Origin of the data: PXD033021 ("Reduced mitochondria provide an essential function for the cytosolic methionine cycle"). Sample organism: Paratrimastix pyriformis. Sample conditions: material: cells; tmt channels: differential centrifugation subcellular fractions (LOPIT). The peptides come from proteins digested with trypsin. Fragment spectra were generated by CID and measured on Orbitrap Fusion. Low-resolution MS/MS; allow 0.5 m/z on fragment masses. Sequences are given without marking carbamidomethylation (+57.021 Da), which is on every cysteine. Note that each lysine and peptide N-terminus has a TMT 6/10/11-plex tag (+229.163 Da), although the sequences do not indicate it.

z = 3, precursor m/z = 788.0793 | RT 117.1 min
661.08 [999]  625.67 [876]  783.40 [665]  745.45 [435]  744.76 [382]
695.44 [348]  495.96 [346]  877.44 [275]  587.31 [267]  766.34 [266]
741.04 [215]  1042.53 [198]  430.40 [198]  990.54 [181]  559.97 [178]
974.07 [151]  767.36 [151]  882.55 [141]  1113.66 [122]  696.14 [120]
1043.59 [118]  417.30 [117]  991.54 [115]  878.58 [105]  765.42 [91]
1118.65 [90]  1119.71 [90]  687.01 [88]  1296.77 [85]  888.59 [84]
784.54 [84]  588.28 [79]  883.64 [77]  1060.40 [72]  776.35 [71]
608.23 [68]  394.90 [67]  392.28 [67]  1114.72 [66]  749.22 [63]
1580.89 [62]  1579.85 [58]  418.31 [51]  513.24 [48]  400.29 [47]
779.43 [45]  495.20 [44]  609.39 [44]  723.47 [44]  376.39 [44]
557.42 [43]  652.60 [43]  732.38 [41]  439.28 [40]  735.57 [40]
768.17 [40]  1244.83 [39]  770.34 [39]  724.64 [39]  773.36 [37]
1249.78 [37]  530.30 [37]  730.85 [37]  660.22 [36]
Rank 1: YTNPTAIQMACVPVGLQNR
Estimated confidence: 0.99
Mods: only the fixed ones
Molecular formula: C99[13C]4H169N28[15N]O30S2
Share of listed intensity explained: 69%
Cleavages seen: 11 of 18
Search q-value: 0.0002
Protein's organism: Paratrimastix pyriformis
Precursor neutral mass: 2361.216 Da
Order not shown by the fragments: Y1-N3, P4-A6, P13-V14, Q17-R19
Ions assigned: 417.30 [y3+], 530.30 [y4+], 587.31 [y5+], 783.40 [y7+], 392.28 [y7++], 882.55 [y8+], 1042.53 [y9+], 1113.66 [y10+], 557.42 [y10++], 687.01 [y12++], 608.23 [b3+], 877.44 [b6+], 990.54 [b7+], 495.96 [b7++], 1118.65 [b8+], 559.97 [b8++], 1249.78 [b9+], 625.67 [b9++], 661.08 [b10++], 741.04 [b11++], 1579.85 [b12+], 888.59 [b14++], 765.42 [y7-H2O+], 766.34 [y7-NH3+], 588.28 [y5+ iso1], 767.36 [y7-NH3+ iso1], 784.54 [y7+ iso1], 878.58 [b6+ iso1], 883.64 [y8+ iso1], 991.54 [b7+ iso1], 1043.59 [y9+ iso1], 1114.72 [y10+ iso1], 1580.89 [b12+ iso1]